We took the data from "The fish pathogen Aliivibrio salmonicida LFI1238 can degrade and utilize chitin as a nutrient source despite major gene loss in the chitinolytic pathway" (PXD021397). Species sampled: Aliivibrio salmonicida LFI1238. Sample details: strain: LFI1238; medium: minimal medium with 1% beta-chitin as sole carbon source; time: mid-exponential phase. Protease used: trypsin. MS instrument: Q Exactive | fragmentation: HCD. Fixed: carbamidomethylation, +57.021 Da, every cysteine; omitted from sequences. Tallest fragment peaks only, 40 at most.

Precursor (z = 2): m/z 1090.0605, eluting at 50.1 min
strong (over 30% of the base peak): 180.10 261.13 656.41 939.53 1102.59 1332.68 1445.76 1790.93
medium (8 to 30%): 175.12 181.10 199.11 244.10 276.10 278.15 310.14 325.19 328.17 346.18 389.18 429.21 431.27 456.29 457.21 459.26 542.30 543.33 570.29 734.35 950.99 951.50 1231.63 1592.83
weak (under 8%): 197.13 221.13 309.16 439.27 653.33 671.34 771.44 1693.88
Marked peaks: 175.12 y1 | 456.29 y4 | 543.33 y5 | 656.41 y6 | 771.44 y7 | 939.53 y9 | 1102.59 y10 | 1231.63 y11 | 1332.68 y12 | 1445.76 y13 | 1592.83 y14 | 1693.88 y15 | 1790.93 y16 | 261.13 b2 | 389.18 b3 | 734.35 b6 | 439.27 y4-NH3 | 950.99 y17-H2O²⁺ | 197.13 b2-CH4SO | 325.19 b3-CH4SO | 181.10 internal PT-H2O | 199.11 internal PT | 276.10 internal M[Oxidation]Q | 328.17 internal PTF-H2O | 346.18 internal PTF | 459.26 internal PTFI | 951.50 y17-H2O²⁺+i
Peptide candidates:
  LM[Oxidation]QPTFITEYPADISPLAR | 0.99
Monoisotopic mass: 2178.1031 Da
Explained intensity: 81%
Bond coverage: 14 of 18
Protein match: Lysine--tRNA ligase (lysS, B6EMX2)
Protein positions: 380-398
Taxon: Aliivibrio salmonicida
Order not fixed by the main ion series: L1-M2, P11-A12, P16-A18